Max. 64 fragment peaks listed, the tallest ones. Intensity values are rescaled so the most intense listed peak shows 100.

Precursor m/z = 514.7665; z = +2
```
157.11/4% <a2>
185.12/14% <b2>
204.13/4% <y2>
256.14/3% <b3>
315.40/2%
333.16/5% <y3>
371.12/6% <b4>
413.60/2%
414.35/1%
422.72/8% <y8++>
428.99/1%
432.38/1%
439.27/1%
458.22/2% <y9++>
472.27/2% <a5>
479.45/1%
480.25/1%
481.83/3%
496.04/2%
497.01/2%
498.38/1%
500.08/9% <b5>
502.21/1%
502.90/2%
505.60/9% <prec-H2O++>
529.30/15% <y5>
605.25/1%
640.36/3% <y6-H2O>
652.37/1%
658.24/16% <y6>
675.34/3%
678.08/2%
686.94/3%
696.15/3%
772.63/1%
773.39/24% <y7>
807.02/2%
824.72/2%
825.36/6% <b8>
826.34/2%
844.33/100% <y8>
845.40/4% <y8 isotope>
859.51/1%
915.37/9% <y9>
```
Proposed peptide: LAADEPVEGK
Assignment confidence: firm, 99%
Lower-ranked matches: nothing close
Formula: C44H73N11O17 | Bond coverage: 7 of 9 | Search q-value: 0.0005 | Taxon: Oryza sativa | Observed mass: 1027.518 Da

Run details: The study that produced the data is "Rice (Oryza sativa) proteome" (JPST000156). This sample is of Oryza sativa origin. The sample: material: undifferentiated cultured cells; extract: tryptic digest; fraction: SCX fraction 1. The proteins underwent trypsin digestion. These spectra were measured on LTQ Orbitrap. Fragment tolerance: 0.5 m/z.